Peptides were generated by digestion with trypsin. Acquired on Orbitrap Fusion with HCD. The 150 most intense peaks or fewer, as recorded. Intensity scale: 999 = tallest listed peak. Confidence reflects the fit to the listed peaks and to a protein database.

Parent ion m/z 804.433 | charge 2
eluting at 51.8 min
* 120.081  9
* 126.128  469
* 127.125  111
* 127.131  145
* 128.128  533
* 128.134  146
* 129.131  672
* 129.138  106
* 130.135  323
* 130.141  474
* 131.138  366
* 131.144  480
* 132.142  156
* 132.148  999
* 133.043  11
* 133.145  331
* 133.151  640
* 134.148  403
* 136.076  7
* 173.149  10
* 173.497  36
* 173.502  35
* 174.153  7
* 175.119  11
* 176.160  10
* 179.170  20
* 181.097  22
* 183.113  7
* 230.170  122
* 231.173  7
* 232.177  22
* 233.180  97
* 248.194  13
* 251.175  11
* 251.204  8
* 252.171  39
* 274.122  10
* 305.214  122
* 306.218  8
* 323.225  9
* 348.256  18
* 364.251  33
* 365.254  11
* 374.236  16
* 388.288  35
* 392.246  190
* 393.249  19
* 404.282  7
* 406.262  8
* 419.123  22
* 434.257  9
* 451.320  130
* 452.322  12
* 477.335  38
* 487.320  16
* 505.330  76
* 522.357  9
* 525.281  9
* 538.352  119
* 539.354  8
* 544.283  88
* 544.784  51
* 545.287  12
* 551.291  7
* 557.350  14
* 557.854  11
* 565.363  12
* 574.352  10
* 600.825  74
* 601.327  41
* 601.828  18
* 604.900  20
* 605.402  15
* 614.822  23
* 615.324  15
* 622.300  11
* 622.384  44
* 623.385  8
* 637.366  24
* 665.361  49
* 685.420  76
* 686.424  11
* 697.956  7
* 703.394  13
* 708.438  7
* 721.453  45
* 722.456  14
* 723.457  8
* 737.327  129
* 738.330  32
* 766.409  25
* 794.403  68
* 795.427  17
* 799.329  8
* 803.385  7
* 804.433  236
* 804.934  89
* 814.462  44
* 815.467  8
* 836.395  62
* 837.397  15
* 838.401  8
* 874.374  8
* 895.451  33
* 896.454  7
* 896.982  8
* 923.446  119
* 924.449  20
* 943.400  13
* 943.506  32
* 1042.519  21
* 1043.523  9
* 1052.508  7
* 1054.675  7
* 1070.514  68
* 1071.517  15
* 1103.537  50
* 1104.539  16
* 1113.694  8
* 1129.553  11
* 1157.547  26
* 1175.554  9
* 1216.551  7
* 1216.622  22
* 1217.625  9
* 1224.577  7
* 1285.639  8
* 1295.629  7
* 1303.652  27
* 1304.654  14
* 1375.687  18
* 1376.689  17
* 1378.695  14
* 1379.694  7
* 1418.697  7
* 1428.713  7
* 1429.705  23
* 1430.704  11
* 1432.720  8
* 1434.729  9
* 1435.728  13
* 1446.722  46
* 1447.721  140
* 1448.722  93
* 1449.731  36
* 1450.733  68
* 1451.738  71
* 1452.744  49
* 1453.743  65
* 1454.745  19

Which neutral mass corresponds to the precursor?
Neutral mass: 1606.851 Da; formula: (m/z − 1.00728) × 2.

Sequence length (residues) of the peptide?
It has 8 residues.

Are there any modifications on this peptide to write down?
Yes. On the peptide: a TMTpro tag on the N-terminus, carbamidomethylation on C3 and a TMTpro tag on K8.

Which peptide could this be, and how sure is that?
(+304.21)-SIC(+57.02)EEFSK(+304.21) [99%]

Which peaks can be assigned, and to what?
imm. F at 120.081 | tag reporter at 126.128 | tag reporter at 127.125 | tag reporter at 127.131 | tag reporter at 128.128 | tag reporter at 128.134 | tag reporter at 129.131 | tag reporter at 129.138 | tag reporter at 130.135 | tag reporter at 130.141 | tag reporter at 131.138 | tag reporter at 131.144 | tag reporter at 132.142 | tag reporter at 132.148 | imm. C(cam) at 133.043 | tag reporter at 133.145 | tag reporter at 133.151 | tag reporter at 134.148 | whole tag at 305.214 | whole tag iso1 at 306.218 | a1 at 364.251 | a1 iso1 at 365.254 | b1 at 392.246 | b1 iso1 at 393.249 | int(C(+57.02)EE) at 419.123 | y1 at 451.320 | y1 iso1 at 452.322 | a2 at 477.335 | b2-H2O at 487.320 | b2 at 505.330 | y2 at 538.352 | y2 iso1 at 539.354 | a3 at 637.366 | b3 at 665.361 | y3 at 685.420 | y3 iso1 at 686.424 | a4 at 766.409 | b4 at 794.403 | parent-H2O^2+ at 795.427 | parent^2+ at 804.433 | parent^2+ iso1 at 804.934 | y4 at 814.462 | y4 iso1 at 815.467 | a5 at 895.451 | a5 iso1 at 896.454 | b5 at 923.446 | b5 iso1 at 924.449 | y5 at 943.506 | a6 at 1042.519 | a6 iso1 at 1043.523 | b6-H2O at 1052.508 | b6 at 1070.514 | b6 iso1 at 1071.517 | y6 at 1103.537 | y6 iso1 at 1104.539 | a7 at 1129.553 | b7 at 1157.547 | y7 at 1216.622 | y7 iso1 at 1217.625

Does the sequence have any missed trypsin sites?
None.

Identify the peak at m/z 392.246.
Assignment for m/z 392.246: b1, i.e. the first residue (S), charge 1+.

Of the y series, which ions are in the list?
y1, y2, y3, y4, y5, y6 and y7.